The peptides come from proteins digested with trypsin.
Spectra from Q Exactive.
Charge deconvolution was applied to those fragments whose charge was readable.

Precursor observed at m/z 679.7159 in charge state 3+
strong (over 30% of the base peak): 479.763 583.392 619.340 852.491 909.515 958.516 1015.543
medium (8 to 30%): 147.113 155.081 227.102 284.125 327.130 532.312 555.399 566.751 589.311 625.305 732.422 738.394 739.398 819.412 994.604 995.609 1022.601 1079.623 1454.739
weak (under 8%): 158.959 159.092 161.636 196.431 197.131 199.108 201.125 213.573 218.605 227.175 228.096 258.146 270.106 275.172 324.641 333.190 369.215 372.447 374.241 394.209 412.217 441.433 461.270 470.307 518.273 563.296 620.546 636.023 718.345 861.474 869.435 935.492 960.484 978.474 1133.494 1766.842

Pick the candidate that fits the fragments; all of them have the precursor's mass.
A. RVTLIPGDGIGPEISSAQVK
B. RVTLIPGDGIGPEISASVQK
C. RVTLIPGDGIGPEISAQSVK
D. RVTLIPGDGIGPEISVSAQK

Best fit: B
For the b and y ions, the match counts are 16 for A, 18 for B, 16 for C and 16 for D.

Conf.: 99%
Annotation: y1 147.113 | y2 275.172 | y3 374.241 | y4 461.270 | y5 532.312 | y6 619.340 | y7 732.422 | y8 861.474 | y9 958.516 | y9++ 479.763 | y10 1015.543 | y15 1454.739 | b4 470.307 | b5 583.392 | b8 852.491 | b9 909.515 | b10 1022.601 | b11 1079.623 | y2-NH3 258.146 | a5 555.399 | a10 994.604 | int. PG 155.081 | int. PE-CO 199.108 | int. VT 201.125 | int. PE 227.102 | int. LI 227.175 | int. PGD 270.106 | int. GPE 284.125 | int. PGDG 327.130